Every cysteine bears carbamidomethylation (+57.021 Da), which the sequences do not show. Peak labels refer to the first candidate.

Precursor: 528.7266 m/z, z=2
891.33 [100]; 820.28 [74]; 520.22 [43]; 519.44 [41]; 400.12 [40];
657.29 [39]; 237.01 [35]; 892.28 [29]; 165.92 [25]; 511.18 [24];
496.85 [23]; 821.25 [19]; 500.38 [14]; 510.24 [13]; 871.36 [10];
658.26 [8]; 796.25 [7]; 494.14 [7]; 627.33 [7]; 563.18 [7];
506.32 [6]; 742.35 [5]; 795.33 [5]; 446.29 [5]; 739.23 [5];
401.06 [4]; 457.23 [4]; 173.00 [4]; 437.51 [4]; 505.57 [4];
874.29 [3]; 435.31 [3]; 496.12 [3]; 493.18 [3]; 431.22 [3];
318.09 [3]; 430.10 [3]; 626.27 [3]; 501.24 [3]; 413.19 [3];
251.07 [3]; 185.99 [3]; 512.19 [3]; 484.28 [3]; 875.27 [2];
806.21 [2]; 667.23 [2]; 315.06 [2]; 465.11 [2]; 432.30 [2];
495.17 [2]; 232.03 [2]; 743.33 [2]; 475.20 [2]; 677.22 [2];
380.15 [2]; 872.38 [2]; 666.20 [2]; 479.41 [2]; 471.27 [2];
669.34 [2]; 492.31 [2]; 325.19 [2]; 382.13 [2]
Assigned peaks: 165.92: y1 +M(ox) | 237.01: y2 +A | 400.12: y3 +Y | 563.18: y4 +Y | 677.22: y5 +N | 806.21: y6 +E | 251.07: b2 +LH | 380.15: b3 +E | 494.14: b4 +N | 657.29: b5 +Y | 820.28: b6 +Y | 891.33: b7 +A | 382.13: y3-H2O | 874.29: b7-NH3 | 519.44: precursor-H2O^2+ | 401.06: y3 13C | 495.17: b4 13C | 658.26: b5 13C | 821.25: b6 13C | 875.27: b7-NH3 13C | 892.28: b7 13C
What it could be:
#1 LHENYYAM(ox) 0.99
Precursor error: +0.4 ppm
Backbone bonds with an ion: 6 of 7
Observed mass: 1055.439 Da

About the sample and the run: Experimental condition: run type: standard; material: synthetic tryptic peptide pool. Acquisition: CID on Orbitrap Fusion ETD. Fragments were measured at unit resolution, so match them within 0.5 m/z. Material: synthetic peptides.